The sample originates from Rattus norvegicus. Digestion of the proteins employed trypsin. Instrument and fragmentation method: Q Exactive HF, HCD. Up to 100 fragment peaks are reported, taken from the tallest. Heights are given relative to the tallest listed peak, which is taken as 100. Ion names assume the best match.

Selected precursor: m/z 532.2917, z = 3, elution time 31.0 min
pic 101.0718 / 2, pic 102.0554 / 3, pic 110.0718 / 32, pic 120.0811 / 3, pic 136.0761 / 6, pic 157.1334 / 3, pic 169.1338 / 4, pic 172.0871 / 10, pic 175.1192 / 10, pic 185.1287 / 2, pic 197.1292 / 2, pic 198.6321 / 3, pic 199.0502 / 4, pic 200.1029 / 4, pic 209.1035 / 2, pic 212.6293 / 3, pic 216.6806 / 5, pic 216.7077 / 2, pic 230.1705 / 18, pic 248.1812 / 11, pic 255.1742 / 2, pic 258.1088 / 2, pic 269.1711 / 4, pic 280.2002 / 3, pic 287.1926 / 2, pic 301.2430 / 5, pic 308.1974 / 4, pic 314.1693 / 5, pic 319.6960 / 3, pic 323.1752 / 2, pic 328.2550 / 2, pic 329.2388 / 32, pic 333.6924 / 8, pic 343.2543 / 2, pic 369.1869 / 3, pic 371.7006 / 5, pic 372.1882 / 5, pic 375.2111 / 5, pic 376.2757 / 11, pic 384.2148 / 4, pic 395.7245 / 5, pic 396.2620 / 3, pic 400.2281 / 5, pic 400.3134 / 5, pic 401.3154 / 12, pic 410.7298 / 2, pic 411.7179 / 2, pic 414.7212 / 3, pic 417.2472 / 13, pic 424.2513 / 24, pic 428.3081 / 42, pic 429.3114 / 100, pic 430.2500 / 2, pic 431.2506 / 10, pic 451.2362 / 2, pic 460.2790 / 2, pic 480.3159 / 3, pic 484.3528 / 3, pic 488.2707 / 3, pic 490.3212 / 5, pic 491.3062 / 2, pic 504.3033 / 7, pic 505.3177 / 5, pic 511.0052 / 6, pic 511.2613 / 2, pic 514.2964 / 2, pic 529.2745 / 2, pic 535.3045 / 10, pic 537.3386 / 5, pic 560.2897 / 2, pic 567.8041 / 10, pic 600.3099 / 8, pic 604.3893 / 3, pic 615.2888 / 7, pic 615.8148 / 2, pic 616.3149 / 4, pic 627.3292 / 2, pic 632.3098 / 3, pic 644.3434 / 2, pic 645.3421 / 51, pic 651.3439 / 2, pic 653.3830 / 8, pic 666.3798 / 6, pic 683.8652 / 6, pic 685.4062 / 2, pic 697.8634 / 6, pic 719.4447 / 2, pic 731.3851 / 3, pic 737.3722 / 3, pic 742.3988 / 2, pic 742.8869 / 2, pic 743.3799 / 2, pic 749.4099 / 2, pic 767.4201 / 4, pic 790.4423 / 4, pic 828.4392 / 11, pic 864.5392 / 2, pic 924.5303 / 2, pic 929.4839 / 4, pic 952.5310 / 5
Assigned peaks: none made
Leading candidate: no peptide assigned